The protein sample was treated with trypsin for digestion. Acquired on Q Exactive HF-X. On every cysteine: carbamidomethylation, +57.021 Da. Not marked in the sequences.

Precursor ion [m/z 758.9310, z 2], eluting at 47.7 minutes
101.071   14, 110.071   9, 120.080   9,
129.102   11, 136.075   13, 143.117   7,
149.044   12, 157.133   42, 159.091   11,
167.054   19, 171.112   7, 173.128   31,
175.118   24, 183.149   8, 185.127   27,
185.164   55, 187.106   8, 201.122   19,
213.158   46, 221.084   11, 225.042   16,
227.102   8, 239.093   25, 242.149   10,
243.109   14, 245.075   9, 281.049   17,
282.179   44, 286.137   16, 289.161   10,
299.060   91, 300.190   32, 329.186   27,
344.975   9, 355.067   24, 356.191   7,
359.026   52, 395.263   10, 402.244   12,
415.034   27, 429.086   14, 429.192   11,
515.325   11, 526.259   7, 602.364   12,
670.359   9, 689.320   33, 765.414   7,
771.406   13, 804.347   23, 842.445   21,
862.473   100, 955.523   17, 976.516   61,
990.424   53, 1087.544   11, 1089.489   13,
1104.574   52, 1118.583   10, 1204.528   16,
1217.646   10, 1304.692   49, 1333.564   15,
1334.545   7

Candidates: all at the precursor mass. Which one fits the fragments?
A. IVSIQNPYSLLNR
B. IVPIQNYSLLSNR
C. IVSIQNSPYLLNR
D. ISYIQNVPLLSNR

Candidate A.

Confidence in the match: 99%
Matched peaks: y1 = 175.118, y2 = 289.161, y3 = 402.244, y4 = 515.325, y5 = 602.364, y6 = 765.414, y7 = 862.473, y8 = 976.516, y9 = 1104.574, y10 = 1217.646, y11 = 1304.692, b2 = 213.158, b3 = 300.190, y9-NH3 = 1087.544, b3-H2O = 282.179, b4-H2O = 395.263, a2 = 185.164, int IQN = 356.191, imm Q = 101.071, imm Y = 136.075
Looks chimeric with: ALEDVWDYSYTR [z=2] - b2 = 185.127, y4 = 526.259, y5 = 689.320, y6 = 804.347, y7 = 990.424, y8 = 1089.489, y10 = 1333.564